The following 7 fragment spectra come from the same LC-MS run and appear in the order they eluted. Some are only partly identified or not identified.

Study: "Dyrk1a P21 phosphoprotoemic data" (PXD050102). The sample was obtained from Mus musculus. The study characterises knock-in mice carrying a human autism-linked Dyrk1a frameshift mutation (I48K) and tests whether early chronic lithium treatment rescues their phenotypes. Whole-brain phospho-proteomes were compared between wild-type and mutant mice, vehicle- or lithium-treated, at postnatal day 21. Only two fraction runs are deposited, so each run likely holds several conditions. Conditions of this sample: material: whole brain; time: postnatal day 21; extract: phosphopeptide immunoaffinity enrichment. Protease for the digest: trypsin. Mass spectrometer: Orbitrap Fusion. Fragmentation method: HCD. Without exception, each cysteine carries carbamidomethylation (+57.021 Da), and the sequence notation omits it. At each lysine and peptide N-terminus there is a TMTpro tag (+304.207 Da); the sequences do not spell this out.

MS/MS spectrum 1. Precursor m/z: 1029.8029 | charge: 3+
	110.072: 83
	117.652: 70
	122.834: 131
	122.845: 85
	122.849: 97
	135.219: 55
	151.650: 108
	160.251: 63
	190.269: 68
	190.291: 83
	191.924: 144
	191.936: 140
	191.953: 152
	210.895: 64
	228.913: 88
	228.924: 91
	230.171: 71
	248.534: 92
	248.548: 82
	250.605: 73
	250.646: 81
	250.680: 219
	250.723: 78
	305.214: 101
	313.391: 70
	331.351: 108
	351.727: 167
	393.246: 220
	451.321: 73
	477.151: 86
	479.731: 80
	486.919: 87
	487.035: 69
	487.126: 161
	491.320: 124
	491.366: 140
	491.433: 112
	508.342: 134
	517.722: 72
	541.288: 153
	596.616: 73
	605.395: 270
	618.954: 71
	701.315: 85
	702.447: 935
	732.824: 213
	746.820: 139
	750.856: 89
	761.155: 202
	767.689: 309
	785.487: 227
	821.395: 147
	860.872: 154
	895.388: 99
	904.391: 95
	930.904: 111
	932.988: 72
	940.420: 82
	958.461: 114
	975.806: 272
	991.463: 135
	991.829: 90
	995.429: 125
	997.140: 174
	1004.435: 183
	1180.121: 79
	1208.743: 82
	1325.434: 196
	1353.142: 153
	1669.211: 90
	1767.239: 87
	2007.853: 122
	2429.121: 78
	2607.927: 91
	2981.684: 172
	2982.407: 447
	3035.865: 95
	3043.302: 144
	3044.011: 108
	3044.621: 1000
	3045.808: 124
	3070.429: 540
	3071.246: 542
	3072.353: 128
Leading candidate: EGDGASHTSQGCVESAEPTT[+79.9663]PPGK (strong, 90%)
Source protein: A-kinase anchor protein 6 (Akap6, Q2VEB4) | Location: 2216-2239 | Precursor neutral mass: 3086.387 Da
Explained peaks: 451.321 -> y1 +K | 508.342 -> y2 +G | 605.395 -> y3 +P | 702.447 -> y4 +P | 351.727 -> y4²⁺ | 541.288 -> y7²⁺ +PTT[+79.9663] | 821.395 -> b6 | 958.461 -> b7 +H | 479.731 -> b7²⁺ | 491.320 -> y2-NH3 | 785.487 -> y5-H3PO4 | 393.246 -> y5-H3PO4²⁺ | 895.388 -> b15-NH3²⁺ | 930.904 -> b16-NH3²⁺ | 995.429 -> b17-NH3²⁺ | 110.072 -> immonium H | 305.214 -> tag ion

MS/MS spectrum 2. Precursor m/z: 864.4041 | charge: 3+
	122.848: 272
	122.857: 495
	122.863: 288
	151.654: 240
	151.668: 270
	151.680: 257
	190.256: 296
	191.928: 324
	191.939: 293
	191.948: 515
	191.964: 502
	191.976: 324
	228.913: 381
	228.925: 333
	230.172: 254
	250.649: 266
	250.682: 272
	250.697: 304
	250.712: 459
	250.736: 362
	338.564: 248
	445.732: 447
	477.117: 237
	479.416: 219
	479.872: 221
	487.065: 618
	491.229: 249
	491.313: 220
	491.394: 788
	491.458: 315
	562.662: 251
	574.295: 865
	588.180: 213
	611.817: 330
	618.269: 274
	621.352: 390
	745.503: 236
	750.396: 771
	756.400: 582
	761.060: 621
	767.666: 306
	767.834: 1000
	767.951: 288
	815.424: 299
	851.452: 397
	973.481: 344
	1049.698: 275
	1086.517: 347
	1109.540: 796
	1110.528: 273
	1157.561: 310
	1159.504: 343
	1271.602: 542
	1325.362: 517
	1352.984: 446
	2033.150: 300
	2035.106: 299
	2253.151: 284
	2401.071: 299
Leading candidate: SAGTETGSNINANSELS[+79.9663]PSAGSR (strong, 90%)
Source protein: Sister chromatid cohesion protein PDS5 homolog A (Pds5a, Q6A026) | Location: 1158-1180 | Precursor neutral mass: 2590.190 Da
Explained peaks: 574.295 -> y6 | 621.352 -> b4 | 750.396 -> b5 +E | 1109.540 -> b9 | 756.400 -> y8-H3PO4 | 1086.517 -> y11-H3PO4 | 1157.561 -> y12-H3PO4 | 1271.602 -> y13-H3PO4

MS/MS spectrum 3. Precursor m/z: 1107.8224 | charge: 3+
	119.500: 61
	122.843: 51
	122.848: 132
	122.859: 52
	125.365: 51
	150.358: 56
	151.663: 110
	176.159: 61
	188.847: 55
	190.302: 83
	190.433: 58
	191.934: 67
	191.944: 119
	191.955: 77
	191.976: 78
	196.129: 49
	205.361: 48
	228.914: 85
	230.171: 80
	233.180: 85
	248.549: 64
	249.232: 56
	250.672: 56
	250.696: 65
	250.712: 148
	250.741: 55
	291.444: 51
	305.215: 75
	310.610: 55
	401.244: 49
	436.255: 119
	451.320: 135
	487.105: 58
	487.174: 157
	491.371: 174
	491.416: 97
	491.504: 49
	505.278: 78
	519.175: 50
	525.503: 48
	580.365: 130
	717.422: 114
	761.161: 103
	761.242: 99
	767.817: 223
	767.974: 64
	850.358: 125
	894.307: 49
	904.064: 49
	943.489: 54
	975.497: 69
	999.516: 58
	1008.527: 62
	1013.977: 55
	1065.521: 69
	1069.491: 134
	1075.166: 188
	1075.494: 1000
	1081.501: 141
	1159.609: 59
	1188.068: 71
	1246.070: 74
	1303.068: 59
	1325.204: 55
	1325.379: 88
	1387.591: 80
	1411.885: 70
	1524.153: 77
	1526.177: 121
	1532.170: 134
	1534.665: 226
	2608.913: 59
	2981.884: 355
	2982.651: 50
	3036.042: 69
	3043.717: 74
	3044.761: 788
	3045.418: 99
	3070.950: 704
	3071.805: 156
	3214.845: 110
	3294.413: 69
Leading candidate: MS[+79.9663]DDDEDDEEEYGKEEHEK (strong, 90%)
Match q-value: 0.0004 | Source protein: Transcription elongation factor SPT6 (Supt6h, Q62383) | Location: 124-142 | Precursor neutral mass: 3320.445 Da
Explained peaks: 451.320 -> y1 +K | 580.365 -> y2 +E | 717.422 -> y3 +H | 975.497 -> y5 +EE | 943.489 -> y10²⁺ | 1065.521 -> y12²⁺ +DE | 436.255 -> b1 +M | 999.516 -> y11-NH3²⁺ | 505.278 -> b2-H3PO4 | 850.358 -> b5-H3PO4 | 1075.166 -> prec-H3PO4³⁺ | 305.215 -> tag ion

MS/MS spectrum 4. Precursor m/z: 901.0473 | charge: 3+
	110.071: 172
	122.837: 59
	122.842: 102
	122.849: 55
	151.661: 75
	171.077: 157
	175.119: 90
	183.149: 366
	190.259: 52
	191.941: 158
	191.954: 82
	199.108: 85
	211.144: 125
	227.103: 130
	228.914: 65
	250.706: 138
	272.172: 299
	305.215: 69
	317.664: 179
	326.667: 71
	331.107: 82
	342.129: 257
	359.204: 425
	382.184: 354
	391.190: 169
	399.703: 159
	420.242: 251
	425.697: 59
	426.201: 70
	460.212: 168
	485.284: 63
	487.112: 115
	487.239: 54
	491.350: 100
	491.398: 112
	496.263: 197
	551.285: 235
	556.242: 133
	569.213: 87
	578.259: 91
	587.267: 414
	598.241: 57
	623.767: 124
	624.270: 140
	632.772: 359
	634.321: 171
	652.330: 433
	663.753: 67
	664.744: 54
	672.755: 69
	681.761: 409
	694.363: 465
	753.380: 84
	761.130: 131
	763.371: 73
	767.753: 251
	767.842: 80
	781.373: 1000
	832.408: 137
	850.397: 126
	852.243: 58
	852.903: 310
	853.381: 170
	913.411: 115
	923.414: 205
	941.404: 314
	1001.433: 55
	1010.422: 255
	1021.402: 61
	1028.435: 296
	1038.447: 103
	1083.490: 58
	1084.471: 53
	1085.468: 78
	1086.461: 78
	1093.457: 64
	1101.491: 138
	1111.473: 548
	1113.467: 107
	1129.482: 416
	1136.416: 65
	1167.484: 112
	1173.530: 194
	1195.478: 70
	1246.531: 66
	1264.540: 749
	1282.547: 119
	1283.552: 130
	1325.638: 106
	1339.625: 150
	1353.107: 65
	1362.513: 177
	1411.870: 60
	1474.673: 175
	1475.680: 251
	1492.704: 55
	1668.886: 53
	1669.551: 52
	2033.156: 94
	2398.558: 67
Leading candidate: DMTECSTPLPEDCS[+79.9663]PTHSPR (very strong, 99%)
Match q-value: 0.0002 | Source protein: A-kinase anchor protein 13 (Akap13, E9Q394) | Location: 2348-2367 | Precursor neutral mass: 2700.120 Da
Explained peaks: 175.119 -> y1 +R | 272.172 -> y2 +P | 359.204 -> y3 +S | 496.263 -> y4 +H | 694.363 -> y6 +PT | 1021.402 -> y8 +CS[+79.9663] | 1136.416 -> y9 +D | 1362.513 -> y11 +PE | 681.761 -> y11²⁺ | 420.242 -> b1 +D | 551.285 -> b2 +M | 652.330 -> b3 +T | 781.373 -> b4 +E | 941.404 -> b5 +C | 1028.435 -> b6 +S | 1129.482 -> b7 +T | 1339.625 -> b9 +PL | 923.414 -> y8-H3PO4 | 1038.447 -> y9-H3PO4 | 1167.484 -> y10-H3PO4 | 1264.540 -> y11-H3PO4 | 632.772 -> y11-H3PO4²⁺ | 672.755 -> y11-H2O²⁺ | 1474.673 -> y13-H3PO4 | 634.321 -> b3-H2O | 1010.422 -> b6-H2O | 1111.473 -> b7-H2O | 753.380 -> a4 | 913.411 -> a5 | 1101.491 -> a7 | 183.149 -> internal PL-CO | 199.108 -> internal TP | 211.144 -> internal PL | 227.103 -> internal PE | 342.129 -> internal PED | 110.071 -> immonium H | 305.215 -> tag ion | 1475.680 -> y13-H3PO4 isotope

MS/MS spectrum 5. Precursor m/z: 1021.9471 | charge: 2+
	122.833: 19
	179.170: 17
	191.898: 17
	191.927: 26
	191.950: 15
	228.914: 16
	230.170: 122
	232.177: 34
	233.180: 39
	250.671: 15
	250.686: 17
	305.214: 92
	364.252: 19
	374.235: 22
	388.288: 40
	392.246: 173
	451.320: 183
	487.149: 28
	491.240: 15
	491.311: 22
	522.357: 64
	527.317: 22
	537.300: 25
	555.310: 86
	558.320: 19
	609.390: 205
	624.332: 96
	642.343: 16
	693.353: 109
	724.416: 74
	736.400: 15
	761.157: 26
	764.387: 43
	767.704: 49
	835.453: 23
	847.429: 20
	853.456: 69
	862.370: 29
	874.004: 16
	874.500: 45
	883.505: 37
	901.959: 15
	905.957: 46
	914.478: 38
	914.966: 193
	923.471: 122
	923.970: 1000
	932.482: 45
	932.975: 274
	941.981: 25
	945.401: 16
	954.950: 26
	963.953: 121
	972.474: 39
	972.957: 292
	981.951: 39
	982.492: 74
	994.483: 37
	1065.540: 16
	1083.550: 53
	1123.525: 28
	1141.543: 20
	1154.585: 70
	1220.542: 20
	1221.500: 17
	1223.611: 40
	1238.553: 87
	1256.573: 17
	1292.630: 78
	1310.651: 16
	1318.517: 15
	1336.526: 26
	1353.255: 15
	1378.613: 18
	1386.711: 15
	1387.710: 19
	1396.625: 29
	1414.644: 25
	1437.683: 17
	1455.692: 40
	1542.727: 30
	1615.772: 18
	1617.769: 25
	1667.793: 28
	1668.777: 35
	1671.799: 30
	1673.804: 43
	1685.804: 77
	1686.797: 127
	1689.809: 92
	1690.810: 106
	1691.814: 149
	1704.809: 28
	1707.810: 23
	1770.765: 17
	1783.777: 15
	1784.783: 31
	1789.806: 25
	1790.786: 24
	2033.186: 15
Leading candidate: SYS[+79.9663]S[+79.9663]ATEEDSAK (very strong, 99%)
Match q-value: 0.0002 | Source protein: Protein SREK1IP1 (Srek1ip1, Q4V9W2) | Location: 94-105 | Precursor neutral mass: 2041.880 Da
Explained peaks: 451.320 -> y1 +K | 522.357 -> y2 +A | 609.390 -> y3 +S | 724.416 -> y4 +D | 853.456 -> y5 +E | 1083.550 -> y7 +TE | 1154.585 -> y8 +A | 392.246 -> b1 +S | 555.310 -> b2 +Y | 835.453 -> y5-H2O | 1065.540 -> y7-H2O | 1223.611 -> y9-H3PO4 | 537.300 -> b2-H2O | 624.332 -> b3-H3PO4 | 862.370 -> b5-H3PO4 | 1221.500 -> b8-H3PO4 | 1336.526 -> b9-H3PO4 | 364.252 -> a1 | 527.317 -> a2 | 972.957 -> prec-H3PO4²⁺ | 305.214 -> tag ion

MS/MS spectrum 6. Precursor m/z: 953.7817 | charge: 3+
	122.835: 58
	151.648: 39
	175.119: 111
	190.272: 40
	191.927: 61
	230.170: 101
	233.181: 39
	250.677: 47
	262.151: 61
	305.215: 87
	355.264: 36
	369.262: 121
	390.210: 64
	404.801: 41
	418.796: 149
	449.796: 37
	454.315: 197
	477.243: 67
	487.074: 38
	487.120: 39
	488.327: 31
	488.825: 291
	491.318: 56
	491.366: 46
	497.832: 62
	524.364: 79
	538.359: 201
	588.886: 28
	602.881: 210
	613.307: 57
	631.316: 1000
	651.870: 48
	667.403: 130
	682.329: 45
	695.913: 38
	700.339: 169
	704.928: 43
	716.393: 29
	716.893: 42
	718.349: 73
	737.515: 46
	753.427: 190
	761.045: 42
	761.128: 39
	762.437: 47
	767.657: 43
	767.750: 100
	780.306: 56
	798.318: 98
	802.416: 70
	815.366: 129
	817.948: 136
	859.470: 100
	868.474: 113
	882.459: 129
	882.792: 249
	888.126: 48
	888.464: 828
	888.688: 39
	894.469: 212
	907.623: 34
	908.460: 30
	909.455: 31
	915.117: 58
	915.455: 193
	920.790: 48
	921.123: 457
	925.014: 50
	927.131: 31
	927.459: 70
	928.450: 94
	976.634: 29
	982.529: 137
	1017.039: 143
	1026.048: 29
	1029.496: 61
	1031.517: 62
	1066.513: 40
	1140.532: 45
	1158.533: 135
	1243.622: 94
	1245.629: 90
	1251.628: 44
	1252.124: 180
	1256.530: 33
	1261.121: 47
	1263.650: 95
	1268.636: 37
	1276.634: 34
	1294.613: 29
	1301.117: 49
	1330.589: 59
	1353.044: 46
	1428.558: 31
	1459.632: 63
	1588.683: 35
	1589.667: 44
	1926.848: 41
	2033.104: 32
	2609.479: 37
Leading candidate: KVAS[+79.9663]VEEGDETLDS[+79.9663]PGSQSR (very strong, 99%)
Source protein: 1-phosphatidylinositol 4,5-bisphosphate phosphodiesterase eta-2 (Plch2, A2AP18) | Location: 673-692 | Precursor neutral mass: 2858.323 Da
Explained peaks: 175.119 -> y1 +R | 262.151 -> y2 +S | 390.210 -> y3 +Q | 477.243 -> y4 +S | 631.316 -> y6 +PG | 798.318 -> y7 +S[+79.9663] | 1428.558 -> y13 | 737.515 -> b1 +K | 369.262 -> b1²⁺ | 418.796 -> b2²⁺ +V | 907.623 -> b3 +A | 454.315 -> b3²⁺ | 651.870 -> b6²⁺ +S[+79.9663]VE | 716.393 -> b7²⁺ +E | 802.416 -> b9²⁺ +GD | 1031.517 -> b13²⁺ | 613.307 -> y6-H2O | 700.339 -> y7-H3PO4 | 780.306 -> y7-H2O | 815.366 -> y8-H3PO4 | 928.450 -> y9-H3PO4 | 1029.496 -> y10-H3PO4 | 1158.533 -> y11-H3PO4 | 1330.589 -> y13-H3PO4 | 1459.632 -> y14-H3PO4 | 1588.683 -> y15-H3PO4 | 488.825 -> b4-H3PO4²⁺ | 538.359 -> b5-H3PO4²⁺ | 602.881 -> b6-H3PO4²⁺ | 667.403 -> b7-H3PO4²⁺ | 695.913 -> b8-H3PO4²⁺ | 753.427 -> b9-H3PO4²⁺ | 817.948 -> b10-H3PO4²⁺ | 868.474 -> b11-H3PO4²⁺ | 908.460 -> b11-H2O²⁺ | 925.014 -> b12-H3PO4²⁺ | 982.529 -> b13-H3PO4²⁺ | 921.123 -> prec-H3PO4³⁺ | 305.215 -> tag ion | 716.893 -> b7²⁺ isotope

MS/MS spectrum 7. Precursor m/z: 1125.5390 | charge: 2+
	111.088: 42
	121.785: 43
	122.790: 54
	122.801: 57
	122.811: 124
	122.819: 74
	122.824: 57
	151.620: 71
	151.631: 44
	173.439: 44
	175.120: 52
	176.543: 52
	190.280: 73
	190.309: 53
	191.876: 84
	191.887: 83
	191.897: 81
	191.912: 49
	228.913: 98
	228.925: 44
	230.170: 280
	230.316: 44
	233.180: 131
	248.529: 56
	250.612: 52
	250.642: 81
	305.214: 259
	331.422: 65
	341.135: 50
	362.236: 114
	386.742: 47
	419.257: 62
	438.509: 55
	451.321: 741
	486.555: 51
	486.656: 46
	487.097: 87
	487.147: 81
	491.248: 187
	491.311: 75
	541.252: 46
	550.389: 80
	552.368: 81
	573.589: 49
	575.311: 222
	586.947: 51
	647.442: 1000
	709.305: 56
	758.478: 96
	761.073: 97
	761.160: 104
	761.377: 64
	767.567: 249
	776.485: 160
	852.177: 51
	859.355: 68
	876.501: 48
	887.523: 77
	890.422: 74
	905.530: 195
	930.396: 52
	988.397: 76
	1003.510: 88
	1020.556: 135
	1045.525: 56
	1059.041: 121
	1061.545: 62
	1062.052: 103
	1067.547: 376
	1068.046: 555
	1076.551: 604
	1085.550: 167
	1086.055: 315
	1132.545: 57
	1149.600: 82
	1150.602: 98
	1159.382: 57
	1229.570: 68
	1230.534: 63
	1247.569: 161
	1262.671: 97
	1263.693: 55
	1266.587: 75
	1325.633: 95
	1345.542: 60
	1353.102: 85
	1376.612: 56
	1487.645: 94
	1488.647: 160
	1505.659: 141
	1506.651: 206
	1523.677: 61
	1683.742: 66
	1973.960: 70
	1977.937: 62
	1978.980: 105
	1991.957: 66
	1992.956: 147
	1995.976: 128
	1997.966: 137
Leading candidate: GGSS[+79.9663]GEELEDEEPVK (moderate, 65%); GGS[+79.9663]SGEELEDEEPVK (very weak, 35%)
Source protein: Hepatoma-derived growth factor-related protein 2 (Hdgfl2, Q3UMU9) | Location: 364-378 | Precursor neutral mass: 2249.063 Da
Explained peaks for the leading candidate: 451.321 -> y1 +K | 550.389 -> y2 +V | 647.442 -> y3 +P | 776.485 -> y4 +E | 905.530 -> y5 +E | 1020.556 -> y6 +D | 1149.600 -> y7 +E | 1262.671 -> y8 +L | 362.236 -> b1 +G | 419.257 -> b2 +G | 859.355 -> b6 | 988.397 -> b7 +E | 1230.534 -> b9 +LE | 1345.542 -> b10 +D | 758.478 -> y4-H2O | 887.523 -> y5-H2O | 761.377 -> b6-H3PO4 | 890.422 -> b7-H3PO4 | 1003.510 -> b8-H3PO4 | 1132.545 -> b9-H3PO4 | 1247.569 -> b10-H3PO4 | 1376.612 -> b11-H3PO4 | 1505.659 -> b12-H3PO4 | 1076.551 -> prec-H3PO4²⁺ | 305.214 -> tag ion | 1150.602 -> y7 isotope | 1506.651 -> b12-H3PO4 isotope